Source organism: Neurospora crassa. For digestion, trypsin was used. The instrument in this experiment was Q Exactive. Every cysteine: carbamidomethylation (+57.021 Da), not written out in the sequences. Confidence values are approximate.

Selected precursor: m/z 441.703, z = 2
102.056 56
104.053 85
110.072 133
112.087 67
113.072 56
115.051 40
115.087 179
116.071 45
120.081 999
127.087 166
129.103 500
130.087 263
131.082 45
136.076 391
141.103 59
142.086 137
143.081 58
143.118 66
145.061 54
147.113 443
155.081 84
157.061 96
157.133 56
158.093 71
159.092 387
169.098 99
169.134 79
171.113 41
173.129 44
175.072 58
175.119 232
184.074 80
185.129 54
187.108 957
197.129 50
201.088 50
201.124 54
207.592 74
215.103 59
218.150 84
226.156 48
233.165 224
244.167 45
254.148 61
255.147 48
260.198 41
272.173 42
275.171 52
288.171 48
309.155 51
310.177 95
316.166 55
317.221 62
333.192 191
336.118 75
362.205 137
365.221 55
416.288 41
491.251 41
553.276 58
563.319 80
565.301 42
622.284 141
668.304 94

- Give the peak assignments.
  147.11 [y1] | 333.19 [y2] | 553.28 [y4] | 668.30 [y5] | 215.10 [b2] | 129.10 [y1-H2O] | 130.09 [y1-NH3] | 316.17 [y2-NH3] | 187.11 [a2] | 336.12 [int(DGY)] | 136.08 [imm(Y)] | 159.09 [imm(W)]

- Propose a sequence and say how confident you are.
  DVDGYWK
Estimated confidence: probable
Could also be: nothing close

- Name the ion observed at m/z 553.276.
  The ion y4 gives the peak at m/z 553.276; it corresponds to the last 4 residues (GYWK), charge 1+.

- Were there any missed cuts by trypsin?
  Missed cleavages: none.